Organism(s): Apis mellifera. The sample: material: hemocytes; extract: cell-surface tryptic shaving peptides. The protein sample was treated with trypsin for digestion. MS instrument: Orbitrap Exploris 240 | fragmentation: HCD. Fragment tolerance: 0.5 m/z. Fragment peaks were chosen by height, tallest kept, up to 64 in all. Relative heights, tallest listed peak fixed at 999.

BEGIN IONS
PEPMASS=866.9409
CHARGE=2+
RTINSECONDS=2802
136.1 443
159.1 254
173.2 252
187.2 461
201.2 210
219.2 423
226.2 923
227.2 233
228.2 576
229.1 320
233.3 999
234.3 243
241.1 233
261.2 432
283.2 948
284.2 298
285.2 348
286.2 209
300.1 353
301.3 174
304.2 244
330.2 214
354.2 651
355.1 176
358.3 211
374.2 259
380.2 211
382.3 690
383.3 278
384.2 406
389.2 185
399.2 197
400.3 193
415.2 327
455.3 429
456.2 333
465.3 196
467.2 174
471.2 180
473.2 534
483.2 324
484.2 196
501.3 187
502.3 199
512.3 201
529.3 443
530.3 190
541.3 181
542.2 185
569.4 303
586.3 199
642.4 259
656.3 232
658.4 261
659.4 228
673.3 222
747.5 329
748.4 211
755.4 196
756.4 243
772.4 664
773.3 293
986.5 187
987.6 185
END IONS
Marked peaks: 159.1 [a2]; 187.2 [b2]; 219.2 [y2]; 300.1 [b3]; 415.2 [b4]; 465.3 [y4]; 502.3 [b5]; 541.3 [b6-H2O]; 656.3 [b7-NH3]; 673.3 [b7]; 747.5 [y7]; 755.4 [b8-NH3]; 772.4 [b8]; 773.3 [b8 M+1]; 986.5 [b10]
Best hit: DAIDSGNVITPQGVFLS
Estimated confidence: confident
Modified residues: none
Monoisotopic mass: 1731.8679 Da
Bond coverage: 9 of 16
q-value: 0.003
Species: Apis mellifera
Precursor neutral mass: 1731.867 Da
Cleavage: one end was not made by the enzyme